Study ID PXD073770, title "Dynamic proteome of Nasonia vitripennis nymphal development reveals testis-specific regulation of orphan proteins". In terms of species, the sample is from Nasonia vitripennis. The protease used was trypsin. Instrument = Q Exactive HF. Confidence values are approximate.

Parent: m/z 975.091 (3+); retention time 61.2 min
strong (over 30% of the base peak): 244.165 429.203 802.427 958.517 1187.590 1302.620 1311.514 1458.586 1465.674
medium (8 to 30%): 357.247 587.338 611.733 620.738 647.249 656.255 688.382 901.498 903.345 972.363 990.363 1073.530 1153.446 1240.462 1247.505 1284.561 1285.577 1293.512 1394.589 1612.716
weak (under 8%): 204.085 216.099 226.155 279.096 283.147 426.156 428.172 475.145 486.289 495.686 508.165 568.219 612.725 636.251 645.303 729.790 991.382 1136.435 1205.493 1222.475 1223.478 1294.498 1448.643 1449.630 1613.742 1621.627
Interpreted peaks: 244.165 = y2 +PK | 357.247 = y3 +L | 486.289 = y4 +E | 587.338 = y5 +T | 688.382 = y6 +T | 802.427 = y7 +N | 901.498 = y8 +V | 958.517 = y9 +G | 1073.530 = y10 +D | 1187.590 = y11 +N | 1302.620 = y12 +D | 1465.674 = y13 +Y | 1612.716 = y14 +F | 429.203 = b4 | 903.345 = b8 | 990.363 = b9 +S | 495.686 = b9²⁺ | 1153.446 = b10 +Y | 1240.462 = b11 +S | 620.738 = b11²⁺ | 1311.514 = b12 +A | 656.255 = b12²⁺ | 1458.586 = b13 +F | 729.790 = b13²⁺ | 1621.627 = b14 +Y | 226.155 = y2-H2O | 1285.577 = y12-NH3 | 1448.643 = y13-NH3 | 972.363 = b9-H2O | 1136.435 = b10-NH3 | 568.219 = b10-H2O²⁺ | 1222.475 = b11-H2O | 611.733 = b11-H2O²⁺ | 1247.505 = b12-CH4SO | 1293.512 = b12-H2O | 1294.498 = b12-NH3 | 647.249 = b12-H2O²⁺ | 279.096 = int. YD | 475.145 = int. DPDM[Oxidation] | 508.165 = int. YDND | 1223.478 = b11-H2O 13C
Best candidate: KGQDPDM[Oxidation]DSYSAFYDNDGVNTTELPK
Confidence in the match: firm
Backbone bonds with an ion: 18 of 25 | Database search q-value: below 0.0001 | Protein match: nicotinamidase (100117284, A0A7M7QGG7) | Protein positions: 217-242 | Organism: Nasonia vitripennis | Order not shown by the fragments: K1-D4, P5-D8, P25-K26